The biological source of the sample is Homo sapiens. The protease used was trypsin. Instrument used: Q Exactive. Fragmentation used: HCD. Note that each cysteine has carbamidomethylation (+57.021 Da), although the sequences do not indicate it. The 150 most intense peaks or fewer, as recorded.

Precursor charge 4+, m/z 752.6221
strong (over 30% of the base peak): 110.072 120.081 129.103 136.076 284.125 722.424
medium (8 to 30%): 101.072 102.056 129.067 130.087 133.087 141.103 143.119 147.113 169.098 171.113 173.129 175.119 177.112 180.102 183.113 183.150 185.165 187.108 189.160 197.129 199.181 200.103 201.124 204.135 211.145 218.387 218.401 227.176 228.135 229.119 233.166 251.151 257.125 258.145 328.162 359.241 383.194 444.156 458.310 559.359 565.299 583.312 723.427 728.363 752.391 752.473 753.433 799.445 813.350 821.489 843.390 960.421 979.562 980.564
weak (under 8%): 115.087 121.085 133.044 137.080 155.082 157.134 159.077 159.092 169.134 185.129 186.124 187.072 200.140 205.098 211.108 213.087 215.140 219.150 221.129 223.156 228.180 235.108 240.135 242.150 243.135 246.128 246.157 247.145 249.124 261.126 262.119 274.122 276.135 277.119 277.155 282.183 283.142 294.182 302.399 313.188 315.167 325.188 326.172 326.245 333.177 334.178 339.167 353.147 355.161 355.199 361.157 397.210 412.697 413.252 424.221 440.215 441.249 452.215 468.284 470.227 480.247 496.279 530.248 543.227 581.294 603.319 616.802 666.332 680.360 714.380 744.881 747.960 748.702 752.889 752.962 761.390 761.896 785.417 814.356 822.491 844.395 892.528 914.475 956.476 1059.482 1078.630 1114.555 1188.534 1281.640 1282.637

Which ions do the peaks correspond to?
101.072: imm. Q
102.056: imm. E
120.081: imm. F
121.085: imm. F isotope
133.044: imm. C(cam)
136.076: imm. Y
137.080: imm. Y isotope
175.119: y1+
197.129: b2-CH4SO+
240.135: internal-APA
246.157: y2+
258.145: internal-VSA
261.126: b2+
284.125: internal-PAD
326.172: b3-CH4SO+
334.178: internal-AVY
355.161: internal-APAD
359.241: y3+
444.156: internal-PADC
458.310: y4+
543.227: internal-PADCV
559.359: y5+
722.424: y6+
723.427: y6+ isotope
761.390: y14++
761.896: y14++ isotope
813.350: b6+
814.356: b6+ isotope
821.489: y7+
822.491: y7+ isotope
892.528: y8+
960.421: b7+
979.562: y9+
980.564: y9+ isotope
1059.482: b8+
1078.630: y10+
1188.534: b9+

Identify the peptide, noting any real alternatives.
1. LM(+15.99)EPYYFVEVQAPADCVSAVYTVLAR (0.99)

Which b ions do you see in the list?
b2, b6, b7, b8 and b9.